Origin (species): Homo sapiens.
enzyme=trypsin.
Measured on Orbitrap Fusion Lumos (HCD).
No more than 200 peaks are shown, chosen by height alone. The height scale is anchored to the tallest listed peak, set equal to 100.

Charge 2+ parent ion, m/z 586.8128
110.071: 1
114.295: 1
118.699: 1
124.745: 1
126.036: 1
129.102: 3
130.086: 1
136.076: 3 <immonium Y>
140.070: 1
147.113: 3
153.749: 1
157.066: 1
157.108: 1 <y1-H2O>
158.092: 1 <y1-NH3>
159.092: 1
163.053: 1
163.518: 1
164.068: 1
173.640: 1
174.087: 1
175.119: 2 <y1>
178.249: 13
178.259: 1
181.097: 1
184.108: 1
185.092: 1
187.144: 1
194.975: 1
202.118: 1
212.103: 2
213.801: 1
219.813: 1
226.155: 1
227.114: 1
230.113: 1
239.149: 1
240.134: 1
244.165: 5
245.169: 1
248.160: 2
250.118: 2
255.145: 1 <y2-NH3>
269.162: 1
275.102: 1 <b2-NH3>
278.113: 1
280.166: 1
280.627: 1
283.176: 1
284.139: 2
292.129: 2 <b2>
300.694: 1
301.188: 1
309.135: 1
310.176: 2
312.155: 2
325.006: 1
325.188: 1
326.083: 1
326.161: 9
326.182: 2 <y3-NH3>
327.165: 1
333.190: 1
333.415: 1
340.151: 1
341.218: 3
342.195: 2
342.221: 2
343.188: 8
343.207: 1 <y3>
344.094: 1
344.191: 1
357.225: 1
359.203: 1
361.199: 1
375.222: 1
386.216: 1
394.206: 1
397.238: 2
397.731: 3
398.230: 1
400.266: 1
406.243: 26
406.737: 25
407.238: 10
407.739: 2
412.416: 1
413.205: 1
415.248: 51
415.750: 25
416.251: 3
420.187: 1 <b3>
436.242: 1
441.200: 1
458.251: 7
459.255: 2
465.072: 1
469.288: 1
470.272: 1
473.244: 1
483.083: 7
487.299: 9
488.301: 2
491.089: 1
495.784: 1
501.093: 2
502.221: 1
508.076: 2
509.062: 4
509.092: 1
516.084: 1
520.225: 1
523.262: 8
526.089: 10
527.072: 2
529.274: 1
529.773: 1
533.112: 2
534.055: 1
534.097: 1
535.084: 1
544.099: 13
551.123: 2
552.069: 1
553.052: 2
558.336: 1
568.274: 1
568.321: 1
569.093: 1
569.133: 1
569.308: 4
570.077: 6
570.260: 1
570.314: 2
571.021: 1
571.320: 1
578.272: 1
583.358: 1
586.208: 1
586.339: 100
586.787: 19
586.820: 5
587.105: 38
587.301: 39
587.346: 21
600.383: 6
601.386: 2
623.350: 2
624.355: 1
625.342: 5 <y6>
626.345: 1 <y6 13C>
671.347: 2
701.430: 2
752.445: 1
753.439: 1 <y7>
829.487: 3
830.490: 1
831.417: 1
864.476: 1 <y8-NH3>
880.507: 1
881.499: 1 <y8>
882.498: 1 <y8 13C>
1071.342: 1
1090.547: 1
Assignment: YQQKPGQAPR [55%]